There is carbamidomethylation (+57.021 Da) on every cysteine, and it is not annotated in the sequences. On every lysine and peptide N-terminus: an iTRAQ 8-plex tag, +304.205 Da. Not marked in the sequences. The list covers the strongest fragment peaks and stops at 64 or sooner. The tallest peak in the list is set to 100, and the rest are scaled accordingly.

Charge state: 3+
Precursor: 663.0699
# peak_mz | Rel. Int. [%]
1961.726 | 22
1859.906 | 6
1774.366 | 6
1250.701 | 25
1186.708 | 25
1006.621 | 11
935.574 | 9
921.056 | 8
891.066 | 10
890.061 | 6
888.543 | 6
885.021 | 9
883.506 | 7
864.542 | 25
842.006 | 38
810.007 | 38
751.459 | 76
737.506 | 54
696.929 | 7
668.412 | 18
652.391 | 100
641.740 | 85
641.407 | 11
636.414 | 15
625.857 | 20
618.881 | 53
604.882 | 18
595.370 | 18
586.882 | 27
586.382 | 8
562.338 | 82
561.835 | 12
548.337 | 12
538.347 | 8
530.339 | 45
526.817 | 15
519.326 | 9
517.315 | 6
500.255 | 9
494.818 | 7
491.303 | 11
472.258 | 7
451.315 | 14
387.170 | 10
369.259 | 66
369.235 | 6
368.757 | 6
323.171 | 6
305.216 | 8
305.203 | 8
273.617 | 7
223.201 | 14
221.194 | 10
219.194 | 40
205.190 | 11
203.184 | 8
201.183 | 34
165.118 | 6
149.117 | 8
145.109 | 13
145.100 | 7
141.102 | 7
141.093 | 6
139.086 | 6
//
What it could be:
* KPM[+15.9949]AAIVGGSK | strong
* KP[+15.9949]MAAIVGGSK | very weak
Mods: oxidation on M3
Explained intensity: 58%
Backbone bonds with an ion: 9 of 10
Assigned peaks for the first candidate: 652.391: y(4) | 641.740: parent-CH4SO^3 | 562.338: b(5)^2 | 751.459: y(5) | 369.259: b(1)^2 | 737.506: b(1) | 618.881: b(6)^2 | 864.542: y(6) | 1186.708: y(10)-CH4SO | 1250.701: y(10) | 625.857: y(10)^2 | 668.412: b(7)^2 | 595.370: y(3) | 526.817: b(4)^2 | 451.315: y(1) | 491.303: b(3)^2 | 1006.621: y(8) | 387.170: int PM[+15.9949]AA | 935.574: y(7) | 500.255: int PM[+15.9949]AAI | 538.347: y(2) | 305.216: whole tag | 696.929: b(8)^2

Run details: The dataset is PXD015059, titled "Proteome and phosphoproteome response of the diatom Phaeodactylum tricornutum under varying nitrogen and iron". This sample is of Phaeodactylum tricornutum origin. The sample: material: cells; fraction: fraction 1. Acquired on LTQ Orbitrap Velos.